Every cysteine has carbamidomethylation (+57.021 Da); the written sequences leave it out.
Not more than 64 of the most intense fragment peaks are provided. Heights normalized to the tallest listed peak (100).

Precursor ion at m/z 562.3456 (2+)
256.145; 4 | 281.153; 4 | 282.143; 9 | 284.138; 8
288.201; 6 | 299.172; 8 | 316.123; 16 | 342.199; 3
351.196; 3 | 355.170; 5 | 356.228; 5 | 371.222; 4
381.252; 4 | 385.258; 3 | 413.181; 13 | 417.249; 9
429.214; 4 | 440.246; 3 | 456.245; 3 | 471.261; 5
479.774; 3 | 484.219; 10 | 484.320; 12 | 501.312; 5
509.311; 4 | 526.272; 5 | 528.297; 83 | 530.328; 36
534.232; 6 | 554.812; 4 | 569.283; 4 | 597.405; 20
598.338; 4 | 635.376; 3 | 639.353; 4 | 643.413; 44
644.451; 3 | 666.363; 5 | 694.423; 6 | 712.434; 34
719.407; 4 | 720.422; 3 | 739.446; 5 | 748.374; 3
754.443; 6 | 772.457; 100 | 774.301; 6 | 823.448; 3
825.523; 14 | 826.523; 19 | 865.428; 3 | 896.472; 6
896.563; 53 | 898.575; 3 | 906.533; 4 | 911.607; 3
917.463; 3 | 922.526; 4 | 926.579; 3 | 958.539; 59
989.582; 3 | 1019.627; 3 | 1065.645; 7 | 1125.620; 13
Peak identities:
ion	m/z
y3 +LPR	385.26
y4 +V	484.32
y5 +L	597.41
y6 +D	712.43
y7 +L	825.52
y8 +A	896.56
b3 +NLA	299.17
b7	739.45
y6-H2O	694.42
b3-NH3	282.14
Leading candidate: NLALDLVLPR, 99%
PTMs: none; Chemical formula: C51H90N14O14; Precursor error: +0.5 ppm; Share of listed intensity explained: 22%; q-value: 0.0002; Precursor neutral mass: 1122.677 Da

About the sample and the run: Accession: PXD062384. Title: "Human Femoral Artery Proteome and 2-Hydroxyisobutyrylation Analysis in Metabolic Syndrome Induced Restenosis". Sample from Homo sapiens. Proteins were subjected to digestion with trypsin. MS/MS acquired on timsTOF Pro. Multiply charged fragments may be listed at their singly charged m/z, since the data were charge-deconvoluted.